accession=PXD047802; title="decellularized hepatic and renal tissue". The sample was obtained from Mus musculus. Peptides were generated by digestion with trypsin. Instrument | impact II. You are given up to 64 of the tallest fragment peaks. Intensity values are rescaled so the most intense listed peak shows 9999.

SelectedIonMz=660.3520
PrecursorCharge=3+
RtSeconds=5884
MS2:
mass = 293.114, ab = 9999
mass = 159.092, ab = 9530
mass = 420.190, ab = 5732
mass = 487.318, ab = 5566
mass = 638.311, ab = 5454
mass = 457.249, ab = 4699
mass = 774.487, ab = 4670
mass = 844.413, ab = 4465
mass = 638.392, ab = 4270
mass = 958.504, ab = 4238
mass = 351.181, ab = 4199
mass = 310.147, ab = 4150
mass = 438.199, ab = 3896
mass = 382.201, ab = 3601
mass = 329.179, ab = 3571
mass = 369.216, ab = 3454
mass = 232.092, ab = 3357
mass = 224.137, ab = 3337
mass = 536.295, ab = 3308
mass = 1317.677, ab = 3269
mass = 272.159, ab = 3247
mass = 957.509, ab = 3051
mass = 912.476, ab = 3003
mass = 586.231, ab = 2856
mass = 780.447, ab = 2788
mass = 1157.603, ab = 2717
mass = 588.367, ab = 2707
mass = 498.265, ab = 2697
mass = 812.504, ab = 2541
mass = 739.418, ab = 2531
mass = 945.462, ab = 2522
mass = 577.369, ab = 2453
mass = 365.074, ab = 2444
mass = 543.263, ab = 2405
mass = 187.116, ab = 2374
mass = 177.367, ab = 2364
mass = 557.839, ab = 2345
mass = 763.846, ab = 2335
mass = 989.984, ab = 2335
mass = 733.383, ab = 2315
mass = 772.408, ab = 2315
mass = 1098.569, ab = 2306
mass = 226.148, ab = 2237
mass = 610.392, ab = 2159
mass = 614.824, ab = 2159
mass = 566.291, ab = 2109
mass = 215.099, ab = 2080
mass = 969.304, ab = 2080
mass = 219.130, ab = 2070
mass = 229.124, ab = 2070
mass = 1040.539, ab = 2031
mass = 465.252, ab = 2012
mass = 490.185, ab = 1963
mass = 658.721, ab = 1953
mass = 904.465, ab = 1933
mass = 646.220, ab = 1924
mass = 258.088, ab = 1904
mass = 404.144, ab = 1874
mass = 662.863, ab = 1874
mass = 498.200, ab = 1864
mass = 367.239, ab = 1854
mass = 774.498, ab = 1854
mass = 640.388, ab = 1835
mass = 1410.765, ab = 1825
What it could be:
- GLTPGVIYEGQLISIQQY (0.85)
Bonds covered: 5 of 17; Source protein: Fibronectin (Fn1, P11276); Protein positions: 670-687; Species: Mus musculus; Termini: one end was not made by the enzyme; Residues the ladder does not order: G1-T3, G5-I7, Y8-I13, S14-I15, Q16-Y18
What each peak is: b3 = 272.16, y2-NH3 = 293.11, b4 = 369.22, y3-H2O = 420.19, y3 = 438.20, a7 = 610.39, y5 = 638.31, b7 = 638.39, y6-H2O = 733.38, b9-H2O = 912.48, b14-H2O = 1410.77